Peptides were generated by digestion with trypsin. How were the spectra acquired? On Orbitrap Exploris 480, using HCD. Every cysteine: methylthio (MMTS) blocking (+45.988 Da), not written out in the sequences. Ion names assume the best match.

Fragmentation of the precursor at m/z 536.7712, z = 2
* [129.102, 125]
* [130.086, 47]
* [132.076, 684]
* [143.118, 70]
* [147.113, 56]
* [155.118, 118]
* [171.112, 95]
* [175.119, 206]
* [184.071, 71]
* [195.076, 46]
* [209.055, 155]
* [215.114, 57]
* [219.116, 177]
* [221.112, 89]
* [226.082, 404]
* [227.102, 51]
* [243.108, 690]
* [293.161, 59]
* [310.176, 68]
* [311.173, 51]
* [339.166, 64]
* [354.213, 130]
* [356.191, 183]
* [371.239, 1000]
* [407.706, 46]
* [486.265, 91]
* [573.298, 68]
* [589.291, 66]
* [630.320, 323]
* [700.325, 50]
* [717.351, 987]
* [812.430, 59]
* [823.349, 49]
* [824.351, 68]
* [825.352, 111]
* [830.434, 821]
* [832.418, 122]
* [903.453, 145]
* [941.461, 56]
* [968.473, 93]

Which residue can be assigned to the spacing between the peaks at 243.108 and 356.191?
A gap of 113.083 fits leucine or isoleucine (L/I), residue mass 113.084.

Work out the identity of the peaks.
371.239 is y3, 717.351 is y7, 830.434 is y8, 243.108 is b2, 226.082 is b2-17, 630.320 is y6, 175.119 is y1, 356.191 is b3, 354.213 is y3-17, 486.265 is y4, 573.298 is y5, 339.166 is b3-17, 812.430 is y8-18, 215.114 is a2, 941.461 is y9-17, 700.325 is y7-17

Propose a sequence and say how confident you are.
NQLSGSDPVR
Match confidence: 0.99

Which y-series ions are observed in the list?
y1, y3, y4, y5, y6, y7 and y8.

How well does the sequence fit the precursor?
Referenced to the computed m/z of 536.7727, the error is -2.8 ppm.

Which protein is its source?
protein-serine/threonine phosphatase (Mp_7g02800, A0AAF6BVH8), residues 120 to 129; it is shared, with other genes numbering 1.

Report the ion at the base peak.
That peak, m/z 371.239, is y3: the last 3 residues (PVR), charge 1+.